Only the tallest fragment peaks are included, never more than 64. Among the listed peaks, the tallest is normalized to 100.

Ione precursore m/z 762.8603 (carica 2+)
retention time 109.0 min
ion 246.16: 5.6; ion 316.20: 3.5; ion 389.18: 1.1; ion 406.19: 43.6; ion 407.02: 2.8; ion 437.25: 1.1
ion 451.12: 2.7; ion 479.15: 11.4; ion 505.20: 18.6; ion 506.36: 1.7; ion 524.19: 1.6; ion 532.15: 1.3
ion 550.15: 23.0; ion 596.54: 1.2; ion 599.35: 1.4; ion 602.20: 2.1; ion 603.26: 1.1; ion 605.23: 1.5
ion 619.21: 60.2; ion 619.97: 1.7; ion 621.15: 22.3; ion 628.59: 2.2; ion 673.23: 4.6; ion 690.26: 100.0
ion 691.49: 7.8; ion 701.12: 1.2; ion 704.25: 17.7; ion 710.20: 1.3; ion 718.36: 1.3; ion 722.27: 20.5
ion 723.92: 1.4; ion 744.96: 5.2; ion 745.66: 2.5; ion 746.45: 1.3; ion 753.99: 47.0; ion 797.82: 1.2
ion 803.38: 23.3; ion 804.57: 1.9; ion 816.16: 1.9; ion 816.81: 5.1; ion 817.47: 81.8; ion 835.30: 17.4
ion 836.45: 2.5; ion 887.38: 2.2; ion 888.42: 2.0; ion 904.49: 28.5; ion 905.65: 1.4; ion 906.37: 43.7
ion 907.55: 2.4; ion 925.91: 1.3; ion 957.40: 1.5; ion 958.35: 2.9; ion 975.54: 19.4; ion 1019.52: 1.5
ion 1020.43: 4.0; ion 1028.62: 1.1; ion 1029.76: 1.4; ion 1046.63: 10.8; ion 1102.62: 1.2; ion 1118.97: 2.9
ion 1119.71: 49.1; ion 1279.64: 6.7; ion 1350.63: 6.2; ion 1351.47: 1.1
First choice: (+42.01)-SADYAATLANVC(+57.02)AR - very strong, 99%
Elemental formula: C63H101N19O23S
Theoretical neutral mass: 1523.7038 Da
Precursor error: +1.4 ppm
Intensity explained: 92%
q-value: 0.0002
Observed mass: 1523.706 Da
Annotation:
246.16,y2
406.19,y3
505.20,y4
619.21,y5
690.26,y6
803.38,y7
904.49,y8
975.54,y9
1046.63,y10
316.20,b3
479.15,b4
550.15,b5
621.15,b6
722.27,b7
835.30,b8
906.37,b9
1020.43,b10
1119.71,b11
1279.64,b12
1350.63,b13
602.20,y5-NH3
673.23,y6-NH3
887.38,y8-NH3
958.35,y9-NH3
704.25,b7-H2O
817.47,b8-H2O
451.12,a4
753.99,parent-H2O++
407.02,y3 isotope
506.36,y4 isotope
804.57,y7 isotope
836.45,b8 isotope
905.65,y8 isotope
907.55,b9 isotope
1351.47,b13 isotope

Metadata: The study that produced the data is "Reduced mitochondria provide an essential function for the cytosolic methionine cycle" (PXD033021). The biological material was derived from Paratrimastix pyriformis. Sample details: material: cells; tmt channels: differential centrifugation subcellular fractions (LOPIT). Proteolysis: trypsin. The fragmentation method was CID, and the measurements were made on Orbitrap Fusion. MS2 resolution: low (0.5 m/z tolerance).